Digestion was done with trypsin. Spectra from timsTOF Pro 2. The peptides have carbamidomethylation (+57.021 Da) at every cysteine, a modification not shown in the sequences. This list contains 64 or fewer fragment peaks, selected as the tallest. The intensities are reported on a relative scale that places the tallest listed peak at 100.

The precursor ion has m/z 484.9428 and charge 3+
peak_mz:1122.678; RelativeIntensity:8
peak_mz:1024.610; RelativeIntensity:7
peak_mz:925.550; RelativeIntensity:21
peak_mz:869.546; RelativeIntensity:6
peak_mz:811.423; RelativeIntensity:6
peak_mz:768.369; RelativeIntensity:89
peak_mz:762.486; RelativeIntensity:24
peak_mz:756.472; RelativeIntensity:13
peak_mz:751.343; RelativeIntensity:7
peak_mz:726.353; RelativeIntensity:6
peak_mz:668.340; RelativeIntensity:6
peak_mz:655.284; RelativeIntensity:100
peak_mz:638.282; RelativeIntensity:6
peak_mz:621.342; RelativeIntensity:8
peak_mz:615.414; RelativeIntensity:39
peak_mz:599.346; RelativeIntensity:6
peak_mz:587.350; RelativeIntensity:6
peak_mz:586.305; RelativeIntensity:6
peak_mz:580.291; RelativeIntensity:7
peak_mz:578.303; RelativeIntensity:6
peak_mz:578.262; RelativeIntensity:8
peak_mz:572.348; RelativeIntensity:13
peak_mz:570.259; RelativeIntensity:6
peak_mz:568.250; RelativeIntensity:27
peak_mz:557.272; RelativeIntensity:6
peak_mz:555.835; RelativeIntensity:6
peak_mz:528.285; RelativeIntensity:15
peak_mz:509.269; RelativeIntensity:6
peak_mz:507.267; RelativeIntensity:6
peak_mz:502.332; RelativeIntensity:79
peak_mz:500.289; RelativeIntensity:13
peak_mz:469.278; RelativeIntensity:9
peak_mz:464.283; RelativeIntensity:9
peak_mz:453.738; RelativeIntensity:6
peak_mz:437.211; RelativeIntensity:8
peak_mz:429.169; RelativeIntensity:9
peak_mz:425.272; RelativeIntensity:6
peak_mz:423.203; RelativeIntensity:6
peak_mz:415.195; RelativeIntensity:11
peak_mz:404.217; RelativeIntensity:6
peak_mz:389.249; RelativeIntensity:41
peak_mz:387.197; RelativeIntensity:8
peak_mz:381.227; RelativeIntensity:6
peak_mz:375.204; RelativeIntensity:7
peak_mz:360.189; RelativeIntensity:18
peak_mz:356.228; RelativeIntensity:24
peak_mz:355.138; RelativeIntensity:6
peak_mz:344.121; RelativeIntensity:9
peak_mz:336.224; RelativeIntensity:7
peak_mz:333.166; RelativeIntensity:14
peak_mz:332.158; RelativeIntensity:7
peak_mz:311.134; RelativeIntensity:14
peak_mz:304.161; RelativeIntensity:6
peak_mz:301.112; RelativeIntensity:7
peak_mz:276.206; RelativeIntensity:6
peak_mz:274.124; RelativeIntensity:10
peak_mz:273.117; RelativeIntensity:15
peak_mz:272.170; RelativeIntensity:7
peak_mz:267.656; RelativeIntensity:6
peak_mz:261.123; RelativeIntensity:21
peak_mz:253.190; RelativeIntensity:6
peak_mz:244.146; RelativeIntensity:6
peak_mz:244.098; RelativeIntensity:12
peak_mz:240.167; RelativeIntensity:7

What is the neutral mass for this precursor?
1451.807 Da, i.e. (m/z − 1.00728) × 3.

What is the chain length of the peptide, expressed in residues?
The peptide has 13 residues.

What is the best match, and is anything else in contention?
IM[Oxidation]APVYFILGGKK, probability 0.99

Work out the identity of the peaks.
389.25,y4+
502.33,y5+
615.41,y6+
762.49,y7+
925.55,y8+
1024.61,y9+
261.12,b2+
332.16,b3+
528.29,b5+
464.28,b5-CH4SO+
500.29,a5+
356.23,int LGGK
360.19,int PVY

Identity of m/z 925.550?
The peak at m/z 925.550 is assigned to y8+, which represents the last 8 residues (YFILGGKK), charge 1+.